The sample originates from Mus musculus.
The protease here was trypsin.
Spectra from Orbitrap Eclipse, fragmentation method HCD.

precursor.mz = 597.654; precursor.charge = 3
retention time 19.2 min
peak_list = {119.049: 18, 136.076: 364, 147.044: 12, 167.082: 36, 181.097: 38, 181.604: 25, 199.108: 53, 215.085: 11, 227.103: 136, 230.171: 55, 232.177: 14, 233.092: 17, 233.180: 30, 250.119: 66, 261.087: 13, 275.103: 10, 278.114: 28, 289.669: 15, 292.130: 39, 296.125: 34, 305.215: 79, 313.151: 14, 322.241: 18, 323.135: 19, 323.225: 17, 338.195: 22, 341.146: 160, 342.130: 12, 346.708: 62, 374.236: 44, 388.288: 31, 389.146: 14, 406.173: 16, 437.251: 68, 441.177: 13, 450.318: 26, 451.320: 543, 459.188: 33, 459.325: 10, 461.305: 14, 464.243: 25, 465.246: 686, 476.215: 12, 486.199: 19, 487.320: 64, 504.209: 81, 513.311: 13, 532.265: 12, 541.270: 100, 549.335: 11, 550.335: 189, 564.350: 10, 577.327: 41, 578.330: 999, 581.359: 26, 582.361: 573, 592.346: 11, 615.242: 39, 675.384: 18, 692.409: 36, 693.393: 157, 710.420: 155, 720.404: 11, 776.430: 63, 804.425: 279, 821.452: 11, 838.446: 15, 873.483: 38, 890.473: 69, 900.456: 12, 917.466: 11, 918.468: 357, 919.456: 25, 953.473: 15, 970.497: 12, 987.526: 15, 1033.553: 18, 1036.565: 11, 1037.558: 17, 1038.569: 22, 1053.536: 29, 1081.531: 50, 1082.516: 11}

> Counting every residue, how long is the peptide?
It contains 9 residues.

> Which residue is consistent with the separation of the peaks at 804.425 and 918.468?
Here the gap is 114.043, a match for asparagine (N) with its residue mass of 114.043.

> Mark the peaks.
451.320 (y1 +K[TMTpro]), 582.361 (y2 +M), 710.420 (y3 +Q), 873.483 (y4 +Y), 987.526 (y5 +N), 465.246 (b1 +[TMTpro]-C[Carbamidomethyl]), 578.330 (b2 +L), 675.384 (b3 +P), 804.425 (b4 +E), 918.468 (b5 +N), 1081.531 (b6 +Y), 564.350 (y2-H2O), 692.409 (y3-H2O), 693.393 (y3-NH3), 970.497 (y5-NH3), 900.456 (b5-H2O), 550.335 (a2), 776.430 (a4), 890.473 (a5), 1053.536 (a6), 199.108 (PE-CO internal), 227.103 (PE internal), 250.119 (NY-CO internal), 278.114 (NY internal), 292.130 (YQ internal), 323.135 (PEN-H2O internal), 341.146 (PEN internal), 406.173 (NYQ internal), 504.209 (PENY internal), 136.076 (Imm-Y), 305.215 (intact tag)

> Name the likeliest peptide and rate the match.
{"[TMTpro]-C[Carbamidomethyl]LPENYQMK[TMTpro]": "near certain"}

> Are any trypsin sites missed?
Zero.

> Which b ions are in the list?
b1, b2, b3, b4, b5 and b6.